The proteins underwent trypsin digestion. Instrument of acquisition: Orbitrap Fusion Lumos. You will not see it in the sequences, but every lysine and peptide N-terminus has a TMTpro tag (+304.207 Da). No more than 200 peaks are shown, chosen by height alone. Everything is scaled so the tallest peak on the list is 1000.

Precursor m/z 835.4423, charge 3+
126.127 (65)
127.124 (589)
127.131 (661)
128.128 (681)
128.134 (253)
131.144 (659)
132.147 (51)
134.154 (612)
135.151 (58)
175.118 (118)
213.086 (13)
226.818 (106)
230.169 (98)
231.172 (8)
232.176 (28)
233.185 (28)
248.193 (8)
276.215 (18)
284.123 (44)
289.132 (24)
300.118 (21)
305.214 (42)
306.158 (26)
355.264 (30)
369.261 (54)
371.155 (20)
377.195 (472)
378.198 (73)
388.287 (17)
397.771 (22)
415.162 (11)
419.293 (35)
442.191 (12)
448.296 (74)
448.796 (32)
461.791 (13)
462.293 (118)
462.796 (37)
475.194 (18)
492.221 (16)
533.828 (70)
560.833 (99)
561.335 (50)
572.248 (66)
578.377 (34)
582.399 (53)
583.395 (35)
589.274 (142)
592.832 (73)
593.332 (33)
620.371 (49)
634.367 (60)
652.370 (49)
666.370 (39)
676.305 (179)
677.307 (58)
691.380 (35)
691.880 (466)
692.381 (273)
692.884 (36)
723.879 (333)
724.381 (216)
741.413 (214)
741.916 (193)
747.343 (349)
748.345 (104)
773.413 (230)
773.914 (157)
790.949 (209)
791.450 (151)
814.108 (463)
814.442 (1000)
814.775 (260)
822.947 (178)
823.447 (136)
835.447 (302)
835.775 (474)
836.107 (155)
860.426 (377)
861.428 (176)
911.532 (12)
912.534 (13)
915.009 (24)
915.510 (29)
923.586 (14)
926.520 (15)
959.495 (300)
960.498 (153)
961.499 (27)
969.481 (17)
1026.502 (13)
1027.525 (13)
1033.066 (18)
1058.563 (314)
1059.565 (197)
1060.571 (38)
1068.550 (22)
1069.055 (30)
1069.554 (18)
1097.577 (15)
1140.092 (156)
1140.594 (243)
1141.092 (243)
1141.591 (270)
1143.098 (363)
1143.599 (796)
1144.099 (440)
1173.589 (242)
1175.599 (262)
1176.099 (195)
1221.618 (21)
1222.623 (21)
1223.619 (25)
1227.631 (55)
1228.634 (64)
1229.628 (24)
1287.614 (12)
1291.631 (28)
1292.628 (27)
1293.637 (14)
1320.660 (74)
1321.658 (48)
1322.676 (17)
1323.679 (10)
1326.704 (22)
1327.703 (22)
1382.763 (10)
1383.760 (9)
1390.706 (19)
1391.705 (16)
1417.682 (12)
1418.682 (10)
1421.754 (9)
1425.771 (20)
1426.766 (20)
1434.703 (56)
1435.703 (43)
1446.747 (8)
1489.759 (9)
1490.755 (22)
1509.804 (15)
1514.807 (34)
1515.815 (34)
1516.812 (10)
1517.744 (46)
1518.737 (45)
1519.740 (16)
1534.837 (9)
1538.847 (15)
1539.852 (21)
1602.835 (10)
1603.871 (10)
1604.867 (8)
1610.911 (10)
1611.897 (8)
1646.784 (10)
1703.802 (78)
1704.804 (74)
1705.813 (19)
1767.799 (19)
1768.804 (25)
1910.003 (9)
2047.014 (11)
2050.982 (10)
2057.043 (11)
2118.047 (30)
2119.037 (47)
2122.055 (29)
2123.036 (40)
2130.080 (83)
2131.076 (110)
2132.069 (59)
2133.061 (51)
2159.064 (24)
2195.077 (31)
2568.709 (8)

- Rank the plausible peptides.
  - KGEM[Oxidation]NFDVVIASPDAMR | secure

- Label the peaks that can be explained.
  reporter ion (126.127), reporter ion (127.124), reporter ion (127.131), reporter ion (128.128), reporter ion (128.134), reporter ion (131.144), reporter ion (132.147), reporter ion (134.154), reporter ion (135.151), y1 (175.118), int PD (213.086), int PDA (284.123), y2-NH3 (289.132), int SPD (300.118), whole tag (305.214), y2 (306.158), b1^2 (369.261), int ASPD (371.155), y3 (377.195), y3 13C (378.198), b2^2 (397.771), int PDAM (415.162), b3^2 (462.293), b3^2 13C (462.796), y4-NH3 (475.194), y4 (492.221), y5-NH3 (572.248), y5 (589.274), b5^2 (592.832), b5^2 13C (593.332), b6^2 (666.370), y6 (676.305), y6 13C (677.307), b7^2 (723.879), b7^2 13C (724.381), y7 (747.343), y7 13C (748.345), b8^2 (773.413), b8^2 13C (773.914), prec-CH4SO^3 (814.108), prec-CH4SO^3 13C (814.442), prec-CH4SO^3 13C2 (814.775), b9^2 (822.947), b9^2 13C (823.447), y8 (860.426), y8 13C (861.428), b11^2 (915.009), b11^2 13C (915.510), b3 (923.586), y9 (959.495), y9 13C (960.498), y9 13C2 (961.499), y10 (1058.563), y10 13C (1059.565), y10 13C2 (1060.571), y11 (1173.589), y12 (1320.660), y12 13C (1321.658), y13-NH3 (1417.682), y13-NH3 13C (1418.682), y13 (1434.703), y13 13C (1435.703), b7 (1446.747), y14-CH4SO (1517.744), y14-CH4SO 13C (1518.737), y14-CH4SO 13C2 (1519.740), y15-CH4SO (1646.784), y16-CH4SO (1703.802), y16-CH4SO 13C (1704.804), y16-CH4SO 13C2 (1705.813), y16 (1767.799), y16 13C (1768.804)

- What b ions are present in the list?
  b1, b2, b3, b5, b6, b7, b8, b9 and b11.